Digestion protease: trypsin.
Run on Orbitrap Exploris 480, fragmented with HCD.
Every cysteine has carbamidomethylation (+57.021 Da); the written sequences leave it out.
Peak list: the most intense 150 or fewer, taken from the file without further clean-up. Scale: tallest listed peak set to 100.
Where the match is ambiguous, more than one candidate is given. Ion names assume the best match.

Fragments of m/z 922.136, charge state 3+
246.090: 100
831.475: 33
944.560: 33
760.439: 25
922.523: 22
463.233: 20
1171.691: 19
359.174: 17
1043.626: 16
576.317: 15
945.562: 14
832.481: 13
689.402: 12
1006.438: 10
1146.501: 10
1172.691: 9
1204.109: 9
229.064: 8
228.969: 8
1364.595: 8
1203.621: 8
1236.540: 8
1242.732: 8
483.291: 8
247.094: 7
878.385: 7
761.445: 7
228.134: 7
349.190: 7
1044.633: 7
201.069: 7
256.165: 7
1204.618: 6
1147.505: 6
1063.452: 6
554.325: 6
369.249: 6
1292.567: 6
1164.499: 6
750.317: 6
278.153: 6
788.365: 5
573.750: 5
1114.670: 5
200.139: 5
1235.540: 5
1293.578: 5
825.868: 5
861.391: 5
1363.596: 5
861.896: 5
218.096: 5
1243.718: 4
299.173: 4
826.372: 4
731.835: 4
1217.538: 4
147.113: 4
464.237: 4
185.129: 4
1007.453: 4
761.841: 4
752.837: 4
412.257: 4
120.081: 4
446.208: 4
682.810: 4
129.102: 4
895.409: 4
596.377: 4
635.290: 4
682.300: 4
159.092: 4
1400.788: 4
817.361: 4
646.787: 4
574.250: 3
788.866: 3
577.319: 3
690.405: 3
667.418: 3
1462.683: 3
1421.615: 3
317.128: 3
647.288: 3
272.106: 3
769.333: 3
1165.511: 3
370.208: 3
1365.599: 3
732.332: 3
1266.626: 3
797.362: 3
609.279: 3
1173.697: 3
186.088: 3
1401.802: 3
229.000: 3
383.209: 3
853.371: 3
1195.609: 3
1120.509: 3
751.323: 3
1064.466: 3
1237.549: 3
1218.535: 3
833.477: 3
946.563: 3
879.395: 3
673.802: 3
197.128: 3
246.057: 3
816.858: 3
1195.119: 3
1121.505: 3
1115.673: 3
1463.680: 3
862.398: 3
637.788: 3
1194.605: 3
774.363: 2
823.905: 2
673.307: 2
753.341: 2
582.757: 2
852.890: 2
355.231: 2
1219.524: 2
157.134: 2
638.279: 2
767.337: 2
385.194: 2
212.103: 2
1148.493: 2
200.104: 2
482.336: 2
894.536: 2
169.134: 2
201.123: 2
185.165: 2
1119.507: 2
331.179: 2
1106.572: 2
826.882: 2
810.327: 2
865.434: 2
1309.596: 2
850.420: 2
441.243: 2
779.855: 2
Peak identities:
* 147.113 = y1 +K
* 278.153 = y2 +M
* 349.190 = y3 +A
* 463.233 = y4 +N
* 576.317 = y5 +I
* 689.402 = y6 +L
* 760.439 = y7 +A
* 831.475 = y8 +A
* 944.560 = y9 +L
* 1043.626 = y10 +V
* 1114.670 = y11 +A
* 1171.691 = y12 +G
* 1242.732 = y13 +A
* 1400.788 = y15 +GT
* 1203.621 = y23 2+
* 246.090 = b2 +MN
* 359.174 = b3 +I
* 1236.540 = b10
* 1364.595 = b11 +Q
* 682.810 = b11 2+
* 1421.615 = b12 +G
* 761.841 = b13 2+ +T
* 797.362 = b14 2+ +A
* 825.868 = b15 2+ +G
* 861.391 = b16 2+ +A
* 129.102 = y1-H2O
* 446.208 = y4-NH3
* 1194.605 = y23-H2O 2+
* 229.064 = b2-NH3
* 673.802 = b11-H2O 2+
* 752.837 = b13-H2O 2+
* 788.365 = b14-H2O 2+
* 816.858 = b15-H2O 2+
* 817.361 = b15-NH3 2+
* 218.096 = a2
* 331.179 = a3
* 157.134 = internal-LA-CO
* 169.134 = internal-PV-CO
* 185.129 = internal-LA
* 186.088 = internal-QG
* 197.128 = internal-PV
* 200.104 = internal-AGA
* 200.139 = internal-NI-CO
* 228.134 = internal-NI
* 256.165 = internal-LAA
* 299.173 = internal-INA
* 317.128 = internal-NAM
* 369.249 = internal-LAAL
* 383.209 = internal-PVW
* 412.257 = internal-ALIN
* 635.290 = internal-PVWHD
* 750.317 = internal-PVWHDD
* 159.092 = imm W
* 247.094 = b2 isotope
* 464.237 = y4 isotope
* 577.319 = y5 isotope
* 690.405 = y6 isotope
* 751.323 = internal-PVWHDD isotope
* 753.341 = b13-H2O 2+ isotope
* 761.445 = y7 isotope
* 788.866 = b14-H2O 2+ isotope
* 826.372 = b15 2+ isotope
* 832.481 = y8 isotope
* 833.477 = y8 2nd isotope
* 861.896 = b16 2+ isotope
* 862.398 = b16 2+ 2nd isotope
* 945.562 = y9 isotope
* 946.563 = y9 2nd isotope
* 1044.633 = y10 isotope
* 1115.673 = y11 isotope
* 1172.691 = y12 isotope
* 1173.697 = y12 2nd isotope
* 1237.549 = b10 isotope
* 1365.599 = b11 isotope
* 1401.802 = y15 isotope
Call: MNIPVWHDDQQGTAGAVLAALINAMK
Assignment confidence: 99%
Modifications: none
Elemental formula: C121H194N34O36S2
Calculated monoisotopic mass: 2763.3836 Da
Share of listed intensity explained: 66%
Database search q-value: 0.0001
Measured neutral mass: 2763.386 Da
Stretches of unproven order: M1-N2, P4-Q10